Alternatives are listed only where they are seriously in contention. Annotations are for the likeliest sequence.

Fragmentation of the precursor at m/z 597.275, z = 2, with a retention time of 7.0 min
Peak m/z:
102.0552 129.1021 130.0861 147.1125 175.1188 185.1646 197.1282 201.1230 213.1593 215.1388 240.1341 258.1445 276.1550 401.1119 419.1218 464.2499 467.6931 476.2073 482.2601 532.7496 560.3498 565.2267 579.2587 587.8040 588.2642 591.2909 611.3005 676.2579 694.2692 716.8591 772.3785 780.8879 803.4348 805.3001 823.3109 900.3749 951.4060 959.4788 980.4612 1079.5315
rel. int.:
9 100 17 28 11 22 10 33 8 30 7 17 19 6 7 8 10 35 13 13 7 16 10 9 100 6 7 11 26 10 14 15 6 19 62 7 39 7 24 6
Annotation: y1 +K = 147.1125, y2 +E = 276.1550, y4 +C[Carbamidomethyl]E = 565.2267, y5 +E = 694.2692, y6 +E = 823.3109, y7 +K = 951.4060, y7²⁺ = 476.2073, y8²⁺ +L = 532.7496, y1-H2O = 129.1021, y1-NH3 = 130.0861, y2-H2O = 258.1445, y5-H2O = 676.2579, y6-H2O = 805.3001, y7-NH3²⁺ = 467.6931, b4-H2O = 482.2601, b5-H2O = 611.3005, b7-H2O = 900.3749, a1 = 102.0552, a2 = 215.1388, p-H2O²⁺ = 588.2642, int. EEC[Carbamidomethyl]-H2O = 401.1119, int. EEC[Carbamidomethyl] = 419.1218
Best match: ELKEEC[Carbamidomethyl]EEK
Probability correct: 90%
Chemical formula: C48H80N12O21S
Calculated monoisotopic mass: 1192.5282 Da
Explained intensity: 73%
Cleavages seen: 7 of 8
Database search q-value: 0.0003
Protein match: Rho-associated protein kinase 2 (ROCK2, O75116)
Protein positions: 882-890
Species: Homo sapiens
Measured neutral mass: 1192.535 Da

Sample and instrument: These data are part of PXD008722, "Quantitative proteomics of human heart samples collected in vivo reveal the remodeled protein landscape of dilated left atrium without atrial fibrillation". Sample species: Homo sapiens. Recorded for this sample: material: right atrium biopsy; clinical group: mitral valve regurgitation; fraction: 4. Protease: trypsin. Fragmentation was carried out by HCD, with Q Exactive as the instrument.